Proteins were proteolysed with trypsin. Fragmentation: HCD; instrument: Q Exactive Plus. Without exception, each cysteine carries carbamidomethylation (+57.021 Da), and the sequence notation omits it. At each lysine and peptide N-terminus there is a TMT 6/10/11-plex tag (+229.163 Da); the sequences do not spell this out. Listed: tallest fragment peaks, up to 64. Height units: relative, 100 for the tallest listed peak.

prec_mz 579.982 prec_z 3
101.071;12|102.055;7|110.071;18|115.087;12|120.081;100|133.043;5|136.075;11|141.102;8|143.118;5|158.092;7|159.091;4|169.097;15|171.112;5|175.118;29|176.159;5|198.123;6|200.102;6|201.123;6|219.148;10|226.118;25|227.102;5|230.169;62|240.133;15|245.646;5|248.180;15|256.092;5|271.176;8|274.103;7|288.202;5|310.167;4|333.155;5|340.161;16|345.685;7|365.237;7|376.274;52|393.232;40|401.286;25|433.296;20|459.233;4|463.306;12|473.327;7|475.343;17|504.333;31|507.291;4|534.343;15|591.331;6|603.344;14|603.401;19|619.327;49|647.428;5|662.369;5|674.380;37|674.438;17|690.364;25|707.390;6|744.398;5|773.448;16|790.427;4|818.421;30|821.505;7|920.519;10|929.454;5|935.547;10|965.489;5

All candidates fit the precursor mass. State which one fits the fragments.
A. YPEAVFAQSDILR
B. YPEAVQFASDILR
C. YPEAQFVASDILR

Candidate C, YPEAQFVASDILR. Matched b and y fragment ions: 7 for A, 8 for B and 12 for C.

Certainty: near certain
Peak labels: 101.071: Q immonium; 102.055: E immonium; 120.081: F immonium; 136.075: Y immonium; 143.118: VA-CO internal; 158.092: y1-NH3; 171.112: VA internal; 175.118: y1; 200.102: AQ internal; 227.102: PE internal; 230.169: whole tag; 256.092: ASD-H2O internal; 271.176: y2-NH3; 274.103: ASD internal; 288.202: y2; 365.237: a1; 393.232: b1; 401.286: y3; 591.331: a3; 603.344: y5; 619.327: b3; 662.369: a4; 674.380: y6; 690.364: b4; 773.448: y7; 790.427: a5; 818.421: b5; 920.519: y8; 965.489: b6